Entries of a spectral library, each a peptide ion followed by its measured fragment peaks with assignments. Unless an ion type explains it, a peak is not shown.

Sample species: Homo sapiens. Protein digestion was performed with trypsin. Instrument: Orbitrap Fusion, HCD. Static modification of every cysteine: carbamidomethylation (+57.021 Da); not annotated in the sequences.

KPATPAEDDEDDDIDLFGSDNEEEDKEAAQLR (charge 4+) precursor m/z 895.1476
(102.055,4) (imm E)
(120.081,6) (imm F)
(169.097,3) (PA internal)
(175.119,5) (y1)
(201.124,7) (DI-CO internal)
(226.156,3) (b2)
(229.119,6) (DI internal)
(231.061,4) (DD internal)
(245.077,4) (ED internal)
(258.145,4) (KE internal)
(270.145,5) (PAT internal)
(288.203,3) (y2)
(297.192,4) (b3)
(298.140,3) (PAE internal)
(344.146,4) (DDI internal)
(346.088,5) (DDD internal)
(380.230,5) (b4-H2O)
(398.240,19) (b4)
(416.263,3) (y3)
(459.171,3) (DDDI internal)
(487.300,4) (y4)
(528.194,3) (PAEDD internal)
(558.336,6) (y5)
(566.329,4) (b6)
(585.253,4) (b11^2)
(613.278,3) (y16^3)
(642.766,4) (b12^2)
(659.317,3) (y11^2)
(687.378,6) (y6)
(691.274,10) (b13-H2O^2)
(695.373,6) (b7)
(700.279,26) (b13^2)
(716.339,14) (y12^2)
(747.816,3) (b14-H2O^2)
(756.822,5) (b14^2)
(773.853,8) (y13^2)
(774.352,9) (y13^2+i)
(805.329,5) (b15-H2O^2)
(805.828,6) (b15-NH3^2)
(810.399,6) (b8)
(814.334,24) (b15^2)
(815.473,8) (y7)
(817.369,16) (y14^2)
(817.871,19) (y14^2+i)
(836.874,7) (y15-H2O^2)
(845.880,99) (y15^2)
(870.878,6) (b16^2)
(907.415,3) (b9-H2O)
(910.409,5) (y16-H2O^2)
(919.414,100) (y16^2)
(925.425,6) (b9)
(930.503,5) (y8)
(966.951,3) (y17-H2O^2)
(967.445,5) (y17-NH3^2)
(975.955,27) (y17^2)
(1024.463,8) (y18-H2O^2)
(1033.469,70) (y18^2)
(1054.466,8) (b10)
(1059.540,6) (y9)
(1090.013,7) (y19^2)
(1147.525,3) (y20^2)
(1148.026,5) (y20^2+i)
(1169.491,5) (b11)
(1188.586,4) (y10)
(1205.041,4) (y21^2)
(1284.519,3) (b12)
(1317.630,3) (y11)
(1399.549,24) (b13)
(1512.630,3) (b14)
(1627.662,7) (b15)
How sure: 99%

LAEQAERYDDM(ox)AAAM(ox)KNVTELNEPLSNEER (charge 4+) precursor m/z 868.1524
(102.055,5) (imm E)
(157.133,5) (a2)
(175.119,4) (y1)
(183.149,4) (PL-CO internal)
(185.128,8) (b2)
(211.144,4) (PL internal)
(216.098,2) (NE-CO internal)
(226.082,4) (NE-H2O internal)
(228.134,3) (LN internal)
(231.097,2) (TE internal)
(244.093,8) (NE internal)
(304.162,4) (y2)
(314.172,3) (b3)
(357.177,4) (ELN internal)
(413.706,2) (y7-H2O^2)
(422.712,38) (y7^2)
(433.204,2) (y3)
(547.247,6) (y4)
(587.267,2) (b10-H2O^2)
(596.269,3) (b10^2)
(634.280,24) (y5)
(669.786,8) (b11^2)
(705.304,6) (b12^2)
(740.823,4) (b13^2)
(747.363,13) (y6)
(827.395,2) (y7-NH3)
(844.417,100) (y7)
(876.063,9) (b23^3)
(955.451,3) (y8-H2O)
(961.478,2) (b8)
(970.926,4) (b17^2)
(973.458,13) (y8)
(995.475,3) (y17^2)
(1010.125,2) (y26^3)
(1020.461,8) (b18^2)
(1069.489,3) (y9-H2O)
(1070.483,5) (y9-NH3)
(1076.502,4) (b9)
(1087.502,18) (y9)
(1126.496,2) (b20-H2O^2)
(1135.507,12) (b20^2)
(1183.551,4) (y10-NH3)
(1191.526,6) (b10)
(1192.051,5) (b21^2)
(1192.547,9) (b21^2+i)
(1200.583,3) (y10)
(1249.069,3) (b22^2)
(1249.570,7) (b22^2+i)
(1305.084,3) (b23-NH3^2)
(1313.594,9) (b23^2)
(1329.629,2) (y11)
(1338.558,2) (b11)
(1409.600,3) (b12)
(1430.676,2) (y12)
(1480.639,5) (b13)
(1551.682,2) (b14)
(1552.675,2) (b14+i)
How sure: 99%